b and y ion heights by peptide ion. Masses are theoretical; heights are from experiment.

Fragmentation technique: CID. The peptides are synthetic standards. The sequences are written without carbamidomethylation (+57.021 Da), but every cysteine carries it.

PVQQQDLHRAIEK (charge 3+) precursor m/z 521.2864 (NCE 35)
147.113 3 y1
195.123 3 y3++
197.128 129 b2
230.642 2 y4++
276.155 31 y2
308.692 6 y5++
325.187 67 b3
377.222 31 y6++
389.239 9 y3
433.764 568 y7++
453.246 24 b4
460.277 24 y4
491.277 47 y8++
551.791 48 b9++
555.307 91 y9++
581.304 18 b5
587.310 78 b10++
616.378 29 y5
619.336 187 y10++
643.852 55 b11++
683.365 999 y11++
696.331 187 b6
708.373 235 b12++
732.900 642 y12++
753.437 30 y6
809.415 9 b7
866.521 29 y7
946.474 12 b8
981.548 9 y8
1102.575 1 b9
1109.606 6 y9
1173.612 1 b10
1237.665 2 y10
1286.696 1 b11

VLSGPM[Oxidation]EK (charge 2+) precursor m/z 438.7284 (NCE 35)
147.113 10 y1
213.160 260 b2
276.155 10 y2
289.136 3 y5++
300.192 42 b3
332.652 58 y6++
357.213 20 b4
389.194 44 y7++
423.191 29 y3
454.266 4 b5
520.244 30 y4
577.265 73 y5
601.301 19 b6
664.297 999 y6
730.344 15 b7
777.381 27 y7

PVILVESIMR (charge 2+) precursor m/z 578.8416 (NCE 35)
175.119 84 y1
197.128 278 b2
306.159 100 y2
310.213 404 b3
318.163 25 y5++
419.243 150 y3
423.297 393 b4
424.239 92 y7++
480.781 71 y8++
506.276 325 y4
522.365 541 b5
635.318 673 y5
651.408 224 b6
734.387 784 y6
738.440 95 b7
847.471 747 y7
851.524 31 b8
960.555 999 y8
982.564 97 b9
1059.623 61 y9

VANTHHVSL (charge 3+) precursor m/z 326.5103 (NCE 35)
110.071 4 imm. H
132.102 150 y1
171.113 46 b2
219.134 91 y2
228.134 1 y4++
262.135 7 b5++
285.156 4 b3
296.664 3 y5++
318.202 23 y3
330.664 9 b6++
347.188 8 y6++
380.198 106 b7++
386.203 7 b4
404.209 252 y7++
423.714 999 b8++
439.728 870 y8++
455.261 5 y4
523.262 5 b5
592.320 3 y5
660.321 22 b6
693.368 2 y6